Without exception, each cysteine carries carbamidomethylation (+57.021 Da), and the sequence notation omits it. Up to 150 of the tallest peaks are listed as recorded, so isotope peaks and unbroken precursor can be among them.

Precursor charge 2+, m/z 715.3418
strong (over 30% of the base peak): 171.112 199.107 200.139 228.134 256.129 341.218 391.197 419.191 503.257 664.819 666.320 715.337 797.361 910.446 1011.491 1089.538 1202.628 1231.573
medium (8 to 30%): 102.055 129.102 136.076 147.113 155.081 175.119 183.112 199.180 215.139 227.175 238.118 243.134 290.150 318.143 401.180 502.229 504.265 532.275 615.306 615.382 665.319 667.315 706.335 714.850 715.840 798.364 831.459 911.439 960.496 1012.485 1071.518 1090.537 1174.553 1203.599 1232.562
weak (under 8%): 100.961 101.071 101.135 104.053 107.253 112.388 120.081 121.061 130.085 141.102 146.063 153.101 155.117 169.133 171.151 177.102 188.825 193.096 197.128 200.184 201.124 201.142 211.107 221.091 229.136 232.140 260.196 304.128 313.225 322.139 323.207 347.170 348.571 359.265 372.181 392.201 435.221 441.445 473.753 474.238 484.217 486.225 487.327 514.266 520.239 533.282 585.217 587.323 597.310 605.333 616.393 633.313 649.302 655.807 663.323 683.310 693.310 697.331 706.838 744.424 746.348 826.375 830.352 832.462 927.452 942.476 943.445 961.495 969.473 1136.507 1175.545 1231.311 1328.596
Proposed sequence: TPGYTLMYPSSGR
Estimated confidence: 99%
Could also be: none
Precursor mass error: -1.2 ppm
Backbone bonds with an ion: 10 of 12
From protein: Lipoxygenase (AXG93_4776s1140, A0A176VTJ9)
Position in protein: 930-942
Organism: Marchantia polymorpha
Observed mass: 1428.669 Da
Order taken from the database: P9-S11
Annotated peaks: {"104.053": "immonium M", "136.076": "immonium Y", "155.081": "int PG", "171.112": "a2", "175.119": "y1", "193.096": "int GY-CO", "197.128": "int TL-H2O", "199.107": "b2", "215.139": "int TL", "221.091": "int GY", "228.134": "a3", "229.136": "a3 isotope", "232.140": "y2", "238.118": "b3-H2O", "256.129": "b3", "304.128": "int GYT-H2O", "318.143": "int PGY", "322.139": "int GYT", "391.197": "a4", "392.201": "a4 isotope", "401.180": "b4-H2O", "419.191": "b4", "435.221": "int GYTL", "486.225": "y5-NH3", "502.229": "b5-H2O", "503.257": "y5", "520.239": "b5", "532.275": "int PGYTL", "533.282": "int PGYTL isotope", "655.807": "y12-H2O^2+", "664.819": "y12^2+", "665.319": "y12^2+ isotope", "666.320": "y6", "706.335": "precursor-H2O^2+", "706.838": "precursor-H2O^2+ isotope", "715.337": "precursor^2+", "715.840": "precursor^2+ isotope", "746.348": "b7-H2O", "797.361": "y7", "798.364": "y7 isotope", "910.446": "y8", "1011.491": "y9", "1174.553": "y10", "1231.573": "y11"}

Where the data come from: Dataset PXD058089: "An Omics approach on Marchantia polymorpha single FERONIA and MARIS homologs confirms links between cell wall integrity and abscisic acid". The sample under study is from Marchantia polymorpha. Sample details: run type: fraction series; material: thallus with rhizoids; pooled conditions: Tak-1, Tak-2, Mpfer-1, Mpmri-1; extract: strong cation exchange fractionation; fraction: SCX fraction 6. Digestion: trypsin. How were the spectra acquired? On Q Exactive Plus, using HCD.